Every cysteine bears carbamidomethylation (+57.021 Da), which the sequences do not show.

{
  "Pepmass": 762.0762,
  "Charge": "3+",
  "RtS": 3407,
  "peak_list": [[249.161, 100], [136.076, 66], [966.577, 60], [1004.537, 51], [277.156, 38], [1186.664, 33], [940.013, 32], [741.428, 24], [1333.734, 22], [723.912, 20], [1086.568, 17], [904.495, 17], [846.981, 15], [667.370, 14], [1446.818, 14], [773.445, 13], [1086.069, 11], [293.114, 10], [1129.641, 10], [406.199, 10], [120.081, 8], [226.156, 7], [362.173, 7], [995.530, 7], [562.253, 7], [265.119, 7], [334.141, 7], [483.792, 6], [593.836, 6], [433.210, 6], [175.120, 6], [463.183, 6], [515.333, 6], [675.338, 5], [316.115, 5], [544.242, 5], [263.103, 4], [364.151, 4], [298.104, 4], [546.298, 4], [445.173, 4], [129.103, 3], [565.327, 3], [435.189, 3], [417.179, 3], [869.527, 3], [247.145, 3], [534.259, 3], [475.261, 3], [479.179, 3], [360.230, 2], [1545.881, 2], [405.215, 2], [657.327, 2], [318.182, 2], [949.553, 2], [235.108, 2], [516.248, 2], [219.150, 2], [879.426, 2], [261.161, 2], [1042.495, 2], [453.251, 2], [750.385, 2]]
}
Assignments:
y1 +R: 175.120
y4 +NLL: 515.333
y6 +PE: 741.428
y7 +K: 869.527
y8 +P: 966.577
y8²⁺: 483.792
y9 +Y: 1129.641
y9²⁺: 565.327
y10 +G: 1186.664
y10²⁺: 593.836
y11 +F: 1333.734
y11²⁺: 667.370
y12 +L: 1446.818
y12²⁺: 723.912
y13 +V: 1545.881
y13²⁺: 773.445
y14²⁺ +F: 846.981
y15²⁺ +D: 904.495
y16²⁺ +A: 940.013
y17²⁺ +E: 1004.537
y18²⁺ +Y: 1086.069
b2 +LY: 277.156
b3 +E: 406.199
y8-NH3: 949.553
y17-H2O²⁺: 995.530
a2: 249.161
internal FV-CO: 219.150
internal PK: 226.156
internal DF-CO: 235.108
internal FV: 247.145
internal LF: 261.161
internal DF: 263.103
internal YE-CO: 265.119
internal YE: 293.114
internal EAD-H2O: 298.104
internal EAD: 316.115
internal LFG: 318.182
internal ADF: 334.141
internal FVL: 360.230
internal DFV: 362.173
internal YEA: 364.151
internal ADFV: 433.210
internal EADF: 463.183
internal DFVL: 475.261
internal YEAD: 479.179
imm F: 120.081
imm Y: 136.076
y18²⁺ iso1: 1086.568
Proposed peptides: {"LYEADFVLFGYPKPENLLR": "99%"}
Calculated mass: 2283.1940 Da | Error: +5.6 ppm | Cleavages seen: 15 of 18 | Protein match: Carbohydrate sulfotransferase 12 (CHST12, Q9NRB3)

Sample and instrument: Sample from Homo sapiens. Protein digestion was performed with trypsin. The method of fragmentation was HCD.